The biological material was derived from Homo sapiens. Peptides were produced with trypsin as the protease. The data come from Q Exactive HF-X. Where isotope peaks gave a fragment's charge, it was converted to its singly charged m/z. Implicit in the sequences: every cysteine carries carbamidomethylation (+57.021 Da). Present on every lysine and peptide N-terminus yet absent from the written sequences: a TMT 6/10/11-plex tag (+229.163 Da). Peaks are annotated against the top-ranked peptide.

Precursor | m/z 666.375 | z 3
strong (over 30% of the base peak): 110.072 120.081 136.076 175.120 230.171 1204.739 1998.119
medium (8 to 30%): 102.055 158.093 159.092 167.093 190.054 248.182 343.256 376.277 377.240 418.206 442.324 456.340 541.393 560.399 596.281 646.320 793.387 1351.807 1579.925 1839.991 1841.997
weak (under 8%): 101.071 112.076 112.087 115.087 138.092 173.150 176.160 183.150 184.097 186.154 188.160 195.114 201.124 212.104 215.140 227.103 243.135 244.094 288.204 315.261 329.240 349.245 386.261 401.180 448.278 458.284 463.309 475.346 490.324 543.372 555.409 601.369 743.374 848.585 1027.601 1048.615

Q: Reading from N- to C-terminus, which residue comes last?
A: Arginine (R).

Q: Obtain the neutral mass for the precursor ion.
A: In daltons, 1996.103, from (m/z − 1.00728) × 3.

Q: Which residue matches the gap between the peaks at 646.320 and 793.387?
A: The spacing of 147.067 matches phenylalanine (F), whose residue mass is 147.068.

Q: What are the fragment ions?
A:
y1 +R	175.120
y3 +NE	418.206
y5 +LD	646.320
y6 +F	793.387
b1 +F	377.240
b2 +L	490.324
b6	1204.739
b7 +F	1351.807
b9 +LD	1579.925
y1-NH3	158.093
y3-NH3	401.180
a1	349.245
imm. E	102.055
imm. R-NH3	112.087
imm. F	120.081
cleaved tag	230.171

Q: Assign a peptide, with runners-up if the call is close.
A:
#1 FLKLEDFLDNER - very strong

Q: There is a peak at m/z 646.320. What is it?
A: What appears at m/z 646.320 is y5, namely the last 5 residues (LDNER), charge 1+.

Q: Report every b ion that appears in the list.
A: b1, b2, b6, b7 and b9.

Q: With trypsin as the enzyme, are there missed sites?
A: Uncut after K3; total 1.

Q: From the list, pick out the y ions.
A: y1, y3, y5 and y6.